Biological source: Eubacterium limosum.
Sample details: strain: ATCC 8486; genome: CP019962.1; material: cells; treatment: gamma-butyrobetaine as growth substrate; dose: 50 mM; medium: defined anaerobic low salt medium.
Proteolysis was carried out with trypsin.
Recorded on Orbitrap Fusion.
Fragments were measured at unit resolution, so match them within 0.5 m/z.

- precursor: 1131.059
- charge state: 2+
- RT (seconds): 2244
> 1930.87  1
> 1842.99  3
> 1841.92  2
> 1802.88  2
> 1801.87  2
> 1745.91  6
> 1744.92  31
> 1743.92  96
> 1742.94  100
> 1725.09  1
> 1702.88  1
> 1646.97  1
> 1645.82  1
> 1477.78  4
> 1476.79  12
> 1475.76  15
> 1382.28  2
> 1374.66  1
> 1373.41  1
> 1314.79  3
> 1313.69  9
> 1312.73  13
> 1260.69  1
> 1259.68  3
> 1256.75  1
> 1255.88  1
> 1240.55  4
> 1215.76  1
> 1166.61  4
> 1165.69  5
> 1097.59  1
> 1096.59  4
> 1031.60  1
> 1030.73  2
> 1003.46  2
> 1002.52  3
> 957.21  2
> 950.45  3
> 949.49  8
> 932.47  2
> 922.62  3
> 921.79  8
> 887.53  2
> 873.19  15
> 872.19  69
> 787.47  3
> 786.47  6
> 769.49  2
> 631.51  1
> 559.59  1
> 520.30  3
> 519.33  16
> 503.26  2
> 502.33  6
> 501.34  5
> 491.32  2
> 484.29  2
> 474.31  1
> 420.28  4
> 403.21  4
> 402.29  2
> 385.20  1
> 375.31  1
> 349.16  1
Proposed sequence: SNFAVPGLYFYDNDVVEIAK
Assignment confidence: 0.99
Other possibilities: none
Modified residues: none
Formula: C106H153N23O32
Calculated mass: 2260.1052 Da
Share of listed intensity explained: 80%
Bond coverage: 11 of 19
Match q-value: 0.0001
Organism: Eubacterium limosum
Order not fixed by the main ion series: S1-N2, P6-L8, N13-V15, E17-K20
Annotated peaks: 887.53 = y8 | 1002.52 = y9 | 1165.69 = y10 | 1312.73 = y11 | 1475.76 = y12 | 1742.94 = y15 | 872.19 = y15(2+) | 957.21 = y17(2+) | 1030.73 = y18(2+) | 420.28 = b4 | 519.33 = b5 | 786.47 = b8 | 949.49 = b9 | 1096.59 = b10 | 1259.68 = b11 | 1702.88 = b15 | 1801.87 = b16 | 402.29 = b4-H2O | 403.21 = b4-NH3 | 501.34 = b5-H2O | 502.33 = b5-NH3 | 769.49 = b8-NH3 | 932.47 = b9-NH3 | 503.26 = b5-NH3 M+1 | 520.30 = b5 M+1 | 787.47 = b8 M+1 | 950.45 = b9 M+1 | 1003.46 = y9 M+1 | 1097.59 = b10 M+1 | 1166.61 = y10 M+1 | 1260.69 = b11 M+1 | 1313.69 = y11 M+1 | 1476.79 = y12 M+1 | 1743.92 = y15 M+1 | 1802.88 = b16 M+1